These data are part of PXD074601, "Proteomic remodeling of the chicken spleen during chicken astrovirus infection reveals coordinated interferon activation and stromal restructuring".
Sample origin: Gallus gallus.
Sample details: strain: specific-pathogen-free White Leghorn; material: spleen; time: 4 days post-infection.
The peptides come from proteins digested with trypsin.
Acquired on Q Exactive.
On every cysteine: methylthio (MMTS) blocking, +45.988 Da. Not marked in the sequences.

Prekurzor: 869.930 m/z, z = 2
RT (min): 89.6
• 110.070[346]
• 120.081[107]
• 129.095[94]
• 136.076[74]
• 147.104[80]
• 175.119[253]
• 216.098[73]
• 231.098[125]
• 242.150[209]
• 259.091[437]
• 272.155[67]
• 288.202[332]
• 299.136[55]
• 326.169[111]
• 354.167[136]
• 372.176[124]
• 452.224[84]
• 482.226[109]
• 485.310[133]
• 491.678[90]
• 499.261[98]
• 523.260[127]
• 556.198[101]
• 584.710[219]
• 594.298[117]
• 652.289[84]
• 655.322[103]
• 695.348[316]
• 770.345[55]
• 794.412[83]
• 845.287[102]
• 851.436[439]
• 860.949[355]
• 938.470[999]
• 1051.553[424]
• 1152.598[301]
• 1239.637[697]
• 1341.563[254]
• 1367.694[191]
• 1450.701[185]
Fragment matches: 175.119 [y1] | 452.224 [y3] | 523.260 [y4] | 594.298 [y5] | 695.348 [y6] | 794.412 [y7] | 851.436 [y8] | 938.470 [y9] | 1051.553 [y10] | 1152.598 [y11] | 1239.637 [y12] | 1367.694 [y13] | 259.091 [b2] | 372.176 [b3] | 1450.701 [b14] | 354.167 [b3-H2O] | 482.226 [b4-H2O] | 231.098 [a2] | 216.098 [internal-QS] | 242.150 [internal-IQ] | 136.076 [imm. Y]
Assignment: EEIQSTISGVTAAYNR 99%
Modified residues: none; Formula: C73H119N21O28; Share of listed intensity explained: 66%